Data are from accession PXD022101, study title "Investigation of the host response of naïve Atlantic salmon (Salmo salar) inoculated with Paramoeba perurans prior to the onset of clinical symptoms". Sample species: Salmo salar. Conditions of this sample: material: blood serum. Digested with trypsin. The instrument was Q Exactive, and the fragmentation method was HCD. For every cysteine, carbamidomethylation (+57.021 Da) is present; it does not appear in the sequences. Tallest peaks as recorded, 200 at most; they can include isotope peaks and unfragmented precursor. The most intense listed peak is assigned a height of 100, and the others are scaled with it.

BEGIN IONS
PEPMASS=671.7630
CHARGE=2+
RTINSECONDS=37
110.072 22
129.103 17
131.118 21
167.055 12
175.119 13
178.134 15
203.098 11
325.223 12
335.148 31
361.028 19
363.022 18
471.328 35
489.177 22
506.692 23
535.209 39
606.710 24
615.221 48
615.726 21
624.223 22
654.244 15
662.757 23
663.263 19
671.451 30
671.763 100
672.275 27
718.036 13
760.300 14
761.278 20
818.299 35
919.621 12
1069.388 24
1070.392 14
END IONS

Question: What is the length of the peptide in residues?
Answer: A total of 11 residues.

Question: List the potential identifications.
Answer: LCGGHGHCECR
Chance of being right: 99%
Runners-up: none in contention

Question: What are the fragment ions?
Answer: 175.119 is y1; 335.148 is y2; 624.223 is y4; 761.278 is y5; 818.299 is y6; 506.692 is y8^2; 1069.388 is y9; 535.209 is y9^2; 615.221 is y10^2; 606.710 is y10-NH3^2; 662.757 is parent-H2O^2; 671.763 is parent^2; 110.072 is immonium H; 615.726 is y10^2 isotope; 663.263 is parent-H2O^2 isotope; 1070.392 is y9 isotope

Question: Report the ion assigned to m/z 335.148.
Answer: The annotation at m/z 335.148 is y2, which stands for the last 2 residues (CR), charge 1+.

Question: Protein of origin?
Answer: Integrin beta (LOC106583976, A0ABM3DH16), residues 567 to 577 (not unique: other genes encoding it, 1).